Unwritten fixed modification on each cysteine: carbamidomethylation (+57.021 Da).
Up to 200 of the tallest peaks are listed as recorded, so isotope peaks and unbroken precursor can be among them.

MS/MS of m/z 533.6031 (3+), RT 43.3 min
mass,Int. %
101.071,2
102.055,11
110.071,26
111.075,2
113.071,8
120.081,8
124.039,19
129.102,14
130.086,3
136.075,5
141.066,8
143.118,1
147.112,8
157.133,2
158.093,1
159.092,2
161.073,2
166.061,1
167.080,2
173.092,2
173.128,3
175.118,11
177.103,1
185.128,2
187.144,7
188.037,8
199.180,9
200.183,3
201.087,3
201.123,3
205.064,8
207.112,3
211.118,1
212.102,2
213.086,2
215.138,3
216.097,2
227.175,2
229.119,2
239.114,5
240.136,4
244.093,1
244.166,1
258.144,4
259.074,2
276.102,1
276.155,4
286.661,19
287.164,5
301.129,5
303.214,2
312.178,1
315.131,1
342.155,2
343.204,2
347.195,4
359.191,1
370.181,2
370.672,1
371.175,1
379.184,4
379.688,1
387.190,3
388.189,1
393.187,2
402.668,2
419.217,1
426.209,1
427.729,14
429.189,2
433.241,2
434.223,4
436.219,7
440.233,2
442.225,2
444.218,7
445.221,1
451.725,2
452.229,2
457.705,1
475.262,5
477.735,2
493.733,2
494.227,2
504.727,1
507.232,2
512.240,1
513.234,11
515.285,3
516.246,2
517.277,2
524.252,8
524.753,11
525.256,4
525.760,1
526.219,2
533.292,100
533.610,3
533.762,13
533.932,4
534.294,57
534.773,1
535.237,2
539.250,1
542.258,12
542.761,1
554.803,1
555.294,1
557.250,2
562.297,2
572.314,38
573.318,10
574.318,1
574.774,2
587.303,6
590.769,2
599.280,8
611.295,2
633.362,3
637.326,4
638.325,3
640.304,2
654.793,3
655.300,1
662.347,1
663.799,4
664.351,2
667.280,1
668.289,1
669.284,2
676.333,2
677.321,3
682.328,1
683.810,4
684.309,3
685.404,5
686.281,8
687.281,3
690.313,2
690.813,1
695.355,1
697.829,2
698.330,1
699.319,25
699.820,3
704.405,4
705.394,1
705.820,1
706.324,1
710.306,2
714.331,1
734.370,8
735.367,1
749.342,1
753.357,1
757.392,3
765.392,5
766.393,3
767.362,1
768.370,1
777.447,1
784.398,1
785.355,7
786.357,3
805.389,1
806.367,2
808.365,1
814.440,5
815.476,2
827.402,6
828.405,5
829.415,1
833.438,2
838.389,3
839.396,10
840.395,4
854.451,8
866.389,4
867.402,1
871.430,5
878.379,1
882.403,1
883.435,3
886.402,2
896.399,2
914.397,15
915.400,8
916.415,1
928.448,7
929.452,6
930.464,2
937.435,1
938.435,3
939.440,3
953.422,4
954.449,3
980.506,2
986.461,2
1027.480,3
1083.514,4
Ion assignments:
147.112 y1 +K
303.214 y2 +R
475.262 y4 +GD
572.314 y5 +P
286.661 y5++
685.404 y6 +L
343.204 y6++
814.440 y7 +E
342.155 b3 +GFH
429.189 b4 +S
557.250 b5 +Q
785.355 b7 +EV
914.397 b8 +E
457.705 b8++
1027.480 b9 +L
129.102 y1-H2O
130.086 y1-NH3
177.103 a2
886.402 a8
426.209 internal PGDR
101.071 immonium Q
102.055 immonium E
110.071 immonium H
120.081 immonium F
111.075 immonium H isotope
287.164 y5++ isotope
573.318 y5 isotope
574.318 y5 2nd isotope
786.357 b7 isotope
915.400 b8 isotope
Call: GFHSQEVELPGDRK
Probability correct: 0.99
Modifications: none; Calculated monoisotopic mass: 1597.7849 Da; Cleavages seen: 9 of 13; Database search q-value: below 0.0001
Apparently also in the isolation window: GM(ox)AENPDHFFQHR, 3+, precursor 534.57. Ions: y1 175.118, b2 205.064, b3 276.102, y2 312.178, y3 440.233, y4 587.303, y5 734.370, y6 871.430, y7 986.461, y8 1083.514

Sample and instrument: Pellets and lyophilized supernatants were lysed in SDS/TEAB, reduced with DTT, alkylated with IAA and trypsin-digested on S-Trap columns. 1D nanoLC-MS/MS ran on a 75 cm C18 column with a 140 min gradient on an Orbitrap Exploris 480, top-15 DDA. The digest was prepared with trypsin. Spectra were recorded on Orbitrap Exploris 480 using HCD fragmentation.